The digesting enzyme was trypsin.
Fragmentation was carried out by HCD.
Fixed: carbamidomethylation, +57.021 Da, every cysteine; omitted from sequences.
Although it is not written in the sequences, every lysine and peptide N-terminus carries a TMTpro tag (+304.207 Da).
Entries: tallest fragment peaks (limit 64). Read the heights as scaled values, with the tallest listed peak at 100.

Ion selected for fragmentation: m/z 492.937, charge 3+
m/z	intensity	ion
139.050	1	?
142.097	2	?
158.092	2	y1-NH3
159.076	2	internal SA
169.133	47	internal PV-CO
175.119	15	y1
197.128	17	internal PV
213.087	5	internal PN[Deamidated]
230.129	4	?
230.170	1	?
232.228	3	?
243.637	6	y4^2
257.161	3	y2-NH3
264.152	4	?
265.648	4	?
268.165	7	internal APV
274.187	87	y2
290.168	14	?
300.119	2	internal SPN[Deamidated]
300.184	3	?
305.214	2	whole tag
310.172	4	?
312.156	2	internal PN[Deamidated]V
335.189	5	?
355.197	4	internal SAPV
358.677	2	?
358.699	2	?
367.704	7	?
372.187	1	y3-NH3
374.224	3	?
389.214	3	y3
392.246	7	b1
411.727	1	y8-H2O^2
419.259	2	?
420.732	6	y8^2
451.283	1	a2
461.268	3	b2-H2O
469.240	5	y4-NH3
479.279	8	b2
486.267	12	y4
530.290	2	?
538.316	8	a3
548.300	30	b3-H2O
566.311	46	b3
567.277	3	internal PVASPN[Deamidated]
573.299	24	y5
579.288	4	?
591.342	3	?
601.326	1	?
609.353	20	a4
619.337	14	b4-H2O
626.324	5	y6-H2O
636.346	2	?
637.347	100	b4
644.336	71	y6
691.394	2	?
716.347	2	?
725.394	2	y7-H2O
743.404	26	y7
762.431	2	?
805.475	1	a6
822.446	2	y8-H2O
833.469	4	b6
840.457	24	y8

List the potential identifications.
SSSAPVASPN[Deamidated]VR (prob. 99%)

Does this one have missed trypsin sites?
Zero.